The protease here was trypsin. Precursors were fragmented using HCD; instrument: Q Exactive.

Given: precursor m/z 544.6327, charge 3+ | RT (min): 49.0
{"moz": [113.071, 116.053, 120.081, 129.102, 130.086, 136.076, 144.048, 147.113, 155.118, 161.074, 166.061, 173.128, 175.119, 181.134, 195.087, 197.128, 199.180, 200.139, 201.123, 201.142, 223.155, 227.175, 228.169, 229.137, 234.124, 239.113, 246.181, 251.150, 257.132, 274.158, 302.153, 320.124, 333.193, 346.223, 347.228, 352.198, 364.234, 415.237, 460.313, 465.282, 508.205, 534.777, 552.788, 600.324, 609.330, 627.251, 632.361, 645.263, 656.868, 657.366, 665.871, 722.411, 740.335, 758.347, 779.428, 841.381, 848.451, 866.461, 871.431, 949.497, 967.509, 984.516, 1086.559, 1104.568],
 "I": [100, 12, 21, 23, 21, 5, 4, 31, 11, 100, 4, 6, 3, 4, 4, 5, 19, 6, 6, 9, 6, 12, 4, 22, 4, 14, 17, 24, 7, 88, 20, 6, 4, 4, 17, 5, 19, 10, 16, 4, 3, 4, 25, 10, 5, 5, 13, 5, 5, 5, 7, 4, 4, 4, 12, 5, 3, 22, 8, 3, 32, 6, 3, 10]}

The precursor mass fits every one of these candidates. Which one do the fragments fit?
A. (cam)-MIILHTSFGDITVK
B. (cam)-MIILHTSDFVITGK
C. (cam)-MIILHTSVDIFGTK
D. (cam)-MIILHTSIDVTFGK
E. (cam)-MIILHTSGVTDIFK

A, peptide (cam)-MIILHTSFGDITVK.

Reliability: 85%
Ion assignments: 161.074 a1 | 274.158 a2 | 967.509 y9 | 147.113 y1 | 552.788 y10++ | 251.150 internal LH | 129.102 y1-H2O | 866.461 y8 | 130.086 y1-NH3 | 120.081 Imm-F | 302.153 b2 | 199.180 internal II-CO | 364.234 internal ILH | 246.181 y2 | 347.228 y3 | 460.313 y4 | 239.113 internal HT | 632.361 y6 | 227.175 internal II | 779.428 y7 | 415.237 b3 | 600.324 y11-H2O++ | 1104.568 y10 | 665.871 y12++ | 223.155 internal LH-CO | 201.123 internal TV | 173.128 internal TV-CO | 320.124 internal FGD | 657.366 y12-H2O++ 13C | 609.330 y11++ | 352.198 internal LHT | 656.868 y12-H2O++ | 722.411 y13++ | 465.282 internal ILHT | 333.193 b5++ | 228.169 y2-H2O | 949.497 y9-H2O | 1086.559 y10-H2O | 848.451 y8-H2O